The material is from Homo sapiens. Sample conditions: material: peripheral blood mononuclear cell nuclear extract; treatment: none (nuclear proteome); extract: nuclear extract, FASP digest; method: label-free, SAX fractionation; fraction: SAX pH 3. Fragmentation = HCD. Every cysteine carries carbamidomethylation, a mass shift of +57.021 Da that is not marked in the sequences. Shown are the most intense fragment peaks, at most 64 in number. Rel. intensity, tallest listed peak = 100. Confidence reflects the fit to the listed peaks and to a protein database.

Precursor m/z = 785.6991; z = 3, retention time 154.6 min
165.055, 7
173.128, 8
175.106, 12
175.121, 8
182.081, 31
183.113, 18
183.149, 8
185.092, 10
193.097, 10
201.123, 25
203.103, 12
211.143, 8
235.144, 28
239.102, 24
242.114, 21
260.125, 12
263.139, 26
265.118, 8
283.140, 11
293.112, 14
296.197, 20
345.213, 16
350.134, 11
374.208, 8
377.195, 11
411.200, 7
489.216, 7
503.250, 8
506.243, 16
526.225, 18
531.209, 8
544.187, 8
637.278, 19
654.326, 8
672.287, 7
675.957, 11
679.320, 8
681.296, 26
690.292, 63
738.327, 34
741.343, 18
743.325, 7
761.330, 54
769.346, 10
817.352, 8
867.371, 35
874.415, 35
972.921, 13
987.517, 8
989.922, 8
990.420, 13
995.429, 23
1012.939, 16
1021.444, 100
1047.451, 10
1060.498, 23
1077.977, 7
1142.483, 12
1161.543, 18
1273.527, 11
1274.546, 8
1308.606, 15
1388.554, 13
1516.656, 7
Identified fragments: 173.128 = a2; 175.121 = y1; 183.113 = b2-H2O; 201.123 = b2; 283.140 = internal PGQ; 296.197 = b3-H2O; 377.195 = y3; 411.200 = internal PGQQ; 489.216 = y4-NH3; 506.243 = y4; 526.225 = internal PGQQD; 637.278 = y5; 681.296 = y17^3+; 738.327 = y6; 867.371 = y7; 972.921 = y16^2+; 995.429 = y8; 1012.939 = y17-NH3^2+; 1021.444 = y17^2+; 1077.977 = y18^2+; 1142.483 = y9; 1273.527 = y10; 1388.554 = y11; 1516.656 = y12
Best match: VTIPGQQDKDMFQETMEAMR
Confidence in the match: high
Other candidates: none
Molecular formula: C98H159N27O34S3; Calculated monoisotopic mass: 2354.0705 Da; Precursor mass error: +2.1 ppm; Matched intensity: 43%; Protein's organism: Homo sapiens; Stretches of unproven order: V1-T2, G5-D8, A18-M19